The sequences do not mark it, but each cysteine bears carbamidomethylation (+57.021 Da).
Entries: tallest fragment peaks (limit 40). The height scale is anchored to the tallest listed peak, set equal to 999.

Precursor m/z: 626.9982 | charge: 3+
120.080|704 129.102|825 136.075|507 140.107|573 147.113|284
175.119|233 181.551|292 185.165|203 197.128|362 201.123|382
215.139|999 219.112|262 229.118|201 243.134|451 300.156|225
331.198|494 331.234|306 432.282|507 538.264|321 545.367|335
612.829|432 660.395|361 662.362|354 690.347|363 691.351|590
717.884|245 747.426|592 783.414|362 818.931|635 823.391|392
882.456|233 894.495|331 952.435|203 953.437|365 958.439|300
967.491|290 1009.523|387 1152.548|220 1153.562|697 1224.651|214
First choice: ELANQVSKDFSDITK[Propionyl]K
Conf.: 90%
Intensity explained: 59%
From protein: Nucleolar RNA helicase 2 (DDX21, Q9NR30)
Organism: Homo sapiens
Fragment ions: [(120.080, "F immonium"), (129.102, "y1-H2O"), (147.113, "y1"), (201.123, "int(DI-CO)"), (215.139, "a2"), (229.118, "int(DI)"), (243.134, "b2"), (331.234, "y2"), (432.282, "y3"), (538.264, "b5-H2O"), (545.367, "y4"), (612.829, "y10++"), (660.395, "y5"), (662.362, "y11++"), (717.884, "y12-NH3++"), (747.426, "y6"), (783.414, "y13++"), (818.931, "y14++"), (894.495, "y7"), (967.491, "b9-H2O"), (1009.523, "y8"), (1224.651, "y10")]

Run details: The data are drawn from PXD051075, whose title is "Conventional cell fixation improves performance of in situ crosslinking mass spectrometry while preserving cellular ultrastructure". Organisms in this study: Escherichia coli and Homo sapiens. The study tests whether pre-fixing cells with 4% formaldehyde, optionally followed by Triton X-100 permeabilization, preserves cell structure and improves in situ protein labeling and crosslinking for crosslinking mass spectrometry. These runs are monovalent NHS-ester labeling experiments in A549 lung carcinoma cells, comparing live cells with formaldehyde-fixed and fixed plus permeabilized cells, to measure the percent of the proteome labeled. Experimental condition: strain: A549; material: cells; treatment: 4% formaldehyde fixation; dose: 1 mM labeling reagent; time: 30 min labeling; medium: Ham's F-12K with 10% FBS. Digestion of the proteins employed trypsin. Tandem mass spectra were obtained on Orbitrap Eclipse by means of HCD fragmentation.